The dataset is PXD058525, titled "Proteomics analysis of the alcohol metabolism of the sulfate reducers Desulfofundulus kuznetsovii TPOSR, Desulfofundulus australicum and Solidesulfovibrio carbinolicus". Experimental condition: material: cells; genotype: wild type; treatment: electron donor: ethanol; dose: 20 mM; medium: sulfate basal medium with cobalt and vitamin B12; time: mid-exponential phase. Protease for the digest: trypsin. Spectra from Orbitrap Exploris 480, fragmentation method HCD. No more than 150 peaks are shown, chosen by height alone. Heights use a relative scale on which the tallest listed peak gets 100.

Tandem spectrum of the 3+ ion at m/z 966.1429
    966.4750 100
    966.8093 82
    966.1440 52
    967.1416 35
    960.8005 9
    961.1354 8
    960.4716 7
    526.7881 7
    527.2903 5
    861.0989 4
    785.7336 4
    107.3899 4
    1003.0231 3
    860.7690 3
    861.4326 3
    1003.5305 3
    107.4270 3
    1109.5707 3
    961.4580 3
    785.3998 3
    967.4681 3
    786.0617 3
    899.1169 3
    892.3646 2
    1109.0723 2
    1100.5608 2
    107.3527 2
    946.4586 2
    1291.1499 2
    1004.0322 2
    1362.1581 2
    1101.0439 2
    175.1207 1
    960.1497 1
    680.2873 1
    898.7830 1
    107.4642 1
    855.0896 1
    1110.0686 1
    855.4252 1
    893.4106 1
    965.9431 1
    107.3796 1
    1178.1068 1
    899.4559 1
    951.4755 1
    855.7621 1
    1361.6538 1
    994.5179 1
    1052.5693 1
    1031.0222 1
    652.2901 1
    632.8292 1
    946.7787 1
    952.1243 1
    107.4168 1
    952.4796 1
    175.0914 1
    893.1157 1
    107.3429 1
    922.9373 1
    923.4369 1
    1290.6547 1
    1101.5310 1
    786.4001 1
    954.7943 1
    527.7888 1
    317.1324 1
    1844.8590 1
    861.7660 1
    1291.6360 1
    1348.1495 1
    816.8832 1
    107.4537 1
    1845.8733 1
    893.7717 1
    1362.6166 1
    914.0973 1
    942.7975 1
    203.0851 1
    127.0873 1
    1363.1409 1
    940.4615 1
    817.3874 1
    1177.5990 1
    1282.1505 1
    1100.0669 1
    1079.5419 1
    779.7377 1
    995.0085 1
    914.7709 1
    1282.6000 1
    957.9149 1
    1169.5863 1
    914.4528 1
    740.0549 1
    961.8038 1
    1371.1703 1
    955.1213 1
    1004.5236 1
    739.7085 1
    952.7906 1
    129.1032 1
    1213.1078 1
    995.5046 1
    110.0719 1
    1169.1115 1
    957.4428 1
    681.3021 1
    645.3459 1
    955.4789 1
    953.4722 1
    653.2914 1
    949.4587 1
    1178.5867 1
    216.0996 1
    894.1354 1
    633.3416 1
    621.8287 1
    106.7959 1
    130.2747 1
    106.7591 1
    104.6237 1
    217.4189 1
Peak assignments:
  175.1207 y(1) +R
  645.3459 y(5)
  1052.5693 y(8) +IFF
  526.7881 y(8)++
  632.8292 y(10)++ +PD
  1003.0231 y(17)++
  1109.0723 y(19)++ +PD
  1177.5990 y(20)++ +H
  1290.6547 y(22)++ +PE
  860.7690 y(22)+++
  898.7830 y(23)+++ +N
  203.0851 b(2) +AM
  317.1324 b(3) +N
  680.2873 b(6) +PEH
  892.3646 b(8) +PD
  816.8832 b(15)++
  1844.8590 b(17) +PD
  922.9373 b(17)++
  1361.6538 b(24)++
  994.5179 y(17)-NH3++
  1100.0669 y(19)-H2O++
  1100.5608 y(19)-NH3++
  1282.1505 y(22)-NH3++
  175.0914 a(2)
  652.2901 a(6)
  960.1497 p-H2O+++
  960.4716 p-NH3+++
  966.1440 p+++
  110.0719 imm. H
  527.2903 y(8)++ iso1
  527.7888 y(8)++ iso2
  653.2914 a(6) iso1
  817.3874 b(15)++ iso1
  861.0989 y(22)+++ iso1
  861.4326 y(22)+++ iso2
  861.7660 y(22)+++ iso3
  899.1169 y(23)+++ iso1
  899.4559 y(23)+++ iso2
  923.4369 b(17)++ iso1
  960.8005 p-NH3+++ iso1
  961.1354 p-NH3+++ iso2
  966.4750 p+++ iso1
  966.8093 p+++ iso2
  967.1416 p+++ iso3
  1003.5305 y(17)++ iso1
  1004.0322 y(17)++ iso2
  1109.5707 y(19)++ iso1
  1110.0686 y(19)++ iso2
  1178.1068 y(20)++ iso1
  1291.1499 y(22)++ iso1
  1362.1581 b(24)++ iso1
  1845.8733 b(17) iso1
First choice: AMNPEHPDLRGTAQNPDIFFQGRER
Reliability: fairly high
Lower-ranked matches: -
Modifications: none
Molecular formula: C124H190N40O39S
Calculated mass: 2895.3835 Da
Mass error: +8.1 ppm
Matched intensity: 85%
Cleavages seen: 9 of 24
Protein match: Pyruvate:ferredoxin oxidoreductase (nifJ, A0A4P6HK05)
Observed mass: 2895.407 Da